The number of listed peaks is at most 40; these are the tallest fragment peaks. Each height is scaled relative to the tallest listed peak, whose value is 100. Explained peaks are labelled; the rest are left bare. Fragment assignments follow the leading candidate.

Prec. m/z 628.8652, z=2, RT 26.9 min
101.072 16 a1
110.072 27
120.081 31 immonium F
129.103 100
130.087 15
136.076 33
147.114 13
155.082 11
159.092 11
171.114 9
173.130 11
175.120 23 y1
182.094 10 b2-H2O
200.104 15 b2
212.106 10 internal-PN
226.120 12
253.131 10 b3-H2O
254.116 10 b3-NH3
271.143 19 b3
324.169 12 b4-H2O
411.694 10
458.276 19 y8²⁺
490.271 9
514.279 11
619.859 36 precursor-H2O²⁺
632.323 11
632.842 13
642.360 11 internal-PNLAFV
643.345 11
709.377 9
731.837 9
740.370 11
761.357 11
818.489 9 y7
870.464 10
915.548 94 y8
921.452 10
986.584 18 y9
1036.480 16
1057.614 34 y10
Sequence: QAAAPNLAFVVR
Reliability: highly likely, 90%
Other possibilities: none close
Formula: C57H93N17O15 | Matched intensity: 50% | Source protein: Beta-galactosidase/beta-glucuronidase (DEACI_0217, A0A8S0Y4G2) | Residues: 435-446 | Organism: Acididesulfobacillus acetoxydans | Neutral mass: 1255.716 Da | Residues the ladder does not order: Q1-A2, N6-V11

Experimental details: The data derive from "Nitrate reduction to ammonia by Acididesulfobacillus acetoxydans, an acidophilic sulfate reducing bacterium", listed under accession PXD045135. Organism of origin: Acididesulfobacillus acetoxydans. The protein sample was treated with trypsin for digestion. Acquired on Orbitrap Exploris 480 with HCD.